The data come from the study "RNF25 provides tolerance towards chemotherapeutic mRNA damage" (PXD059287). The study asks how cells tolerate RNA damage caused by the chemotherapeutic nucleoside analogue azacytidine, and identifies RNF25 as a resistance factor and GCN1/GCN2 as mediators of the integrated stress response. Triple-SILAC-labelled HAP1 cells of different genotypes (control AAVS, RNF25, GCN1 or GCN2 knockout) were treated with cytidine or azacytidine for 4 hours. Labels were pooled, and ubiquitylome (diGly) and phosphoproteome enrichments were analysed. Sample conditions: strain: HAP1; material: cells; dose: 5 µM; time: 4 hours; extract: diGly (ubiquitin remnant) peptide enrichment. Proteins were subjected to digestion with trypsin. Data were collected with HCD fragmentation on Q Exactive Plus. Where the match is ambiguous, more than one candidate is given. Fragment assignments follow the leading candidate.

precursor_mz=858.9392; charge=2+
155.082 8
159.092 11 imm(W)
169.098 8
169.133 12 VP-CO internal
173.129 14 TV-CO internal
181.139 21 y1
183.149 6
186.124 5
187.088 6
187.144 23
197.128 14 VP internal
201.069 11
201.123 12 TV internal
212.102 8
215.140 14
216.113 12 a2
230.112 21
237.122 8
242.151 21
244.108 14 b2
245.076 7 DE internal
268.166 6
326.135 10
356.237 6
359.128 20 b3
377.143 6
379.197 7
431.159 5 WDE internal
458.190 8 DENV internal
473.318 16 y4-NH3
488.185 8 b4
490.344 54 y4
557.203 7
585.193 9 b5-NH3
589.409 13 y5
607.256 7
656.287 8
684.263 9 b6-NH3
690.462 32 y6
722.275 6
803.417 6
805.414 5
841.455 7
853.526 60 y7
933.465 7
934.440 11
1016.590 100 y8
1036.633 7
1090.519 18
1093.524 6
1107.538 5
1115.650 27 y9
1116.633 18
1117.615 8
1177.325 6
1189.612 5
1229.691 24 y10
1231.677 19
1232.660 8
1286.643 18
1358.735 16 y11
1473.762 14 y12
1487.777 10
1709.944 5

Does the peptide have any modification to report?
Yes. The peptide carries the following: a heavy SILAC label on R14.

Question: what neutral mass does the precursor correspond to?
Take the m/z, subtract 1.00728, multiply what remains by 2, and you get 1715.864 Da.

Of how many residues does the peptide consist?
It has 14 residues.

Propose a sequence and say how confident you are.
#1 GWDENVYYTVPLVR(+6) (99%)

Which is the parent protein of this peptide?
Protein NipSnap homolog 1 (NIPSNAP1, Q9BPW8), residues 255 to 268.

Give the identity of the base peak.
The peak at m/z 1016.590 is the ion y8, which here means the last 8 residues (YYTVPLVR), charge 1+.

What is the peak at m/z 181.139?
What appears at m/z 181.139 is y1, namely the last residue (R), charge 1+.